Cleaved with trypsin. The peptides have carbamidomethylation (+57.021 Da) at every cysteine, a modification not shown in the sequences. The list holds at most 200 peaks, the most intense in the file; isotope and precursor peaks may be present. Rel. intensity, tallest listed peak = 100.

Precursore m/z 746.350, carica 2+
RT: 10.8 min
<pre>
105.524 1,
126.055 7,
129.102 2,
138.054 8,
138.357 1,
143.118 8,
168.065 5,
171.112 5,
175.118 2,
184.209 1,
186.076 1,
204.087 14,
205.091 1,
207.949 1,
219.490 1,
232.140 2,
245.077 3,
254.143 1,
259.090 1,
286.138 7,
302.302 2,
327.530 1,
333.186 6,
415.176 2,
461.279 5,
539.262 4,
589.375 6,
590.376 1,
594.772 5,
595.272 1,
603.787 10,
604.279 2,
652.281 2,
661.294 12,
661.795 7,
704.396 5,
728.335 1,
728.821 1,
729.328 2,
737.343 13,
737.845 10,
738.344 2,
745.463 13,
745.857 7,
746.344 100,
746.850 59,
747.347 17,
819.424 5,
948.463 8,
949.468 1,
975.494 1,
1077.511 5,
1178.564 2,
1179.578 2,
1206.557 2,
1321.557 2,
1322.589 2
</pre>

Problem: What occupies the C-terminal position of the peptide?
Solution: That is arginine (R).

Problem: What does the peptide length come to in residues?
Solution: 13 amino acid residues.

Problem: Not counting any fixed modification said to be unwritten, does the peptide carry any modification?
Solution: No, none.

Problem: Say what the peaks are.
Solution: 143.118 a2, 171.112 b2, 175.118 y1, 232.140 y2, 245.077 internal DE, 259.090 internal EE, 286.138 b3, 333.186 y3, 415.176 b4, 461.279 y4, 539.262 y9++, 589.375 y5, 590.376 y5 13C, 594.772 y10-H2O++, 595.272 y10-H2O++ 13C, 603.787 y10++, 652.281 y11-H2O++, 661.294 y11++, 661.795 y11++ 13C, 704.396 y6, 737.343 precursor-H2O++, 737.845 precursor-H2O++ 13C, 738.344 precursor-H2O++ 13C2, 746.344 precursor++, 746.850 precursor++ 13C, 747.347 precursor++ 13C2, 819.424 y7, 948.463 y8, 949.468 y8 13C, 1077.511 y9, 1206.557 y10, 1321.557 y11

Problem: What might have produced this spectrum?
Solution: GLDEEEDDKKTGR (0.99)

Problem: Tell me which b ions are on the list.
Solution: b2, b3 and b4.

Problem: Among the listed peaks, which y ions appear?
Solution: y1, y2, y3, y4, y5, y6, y7, y8, y9, y10 and y11.

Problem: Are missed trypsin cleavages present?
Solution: 2, located after K9 and K10.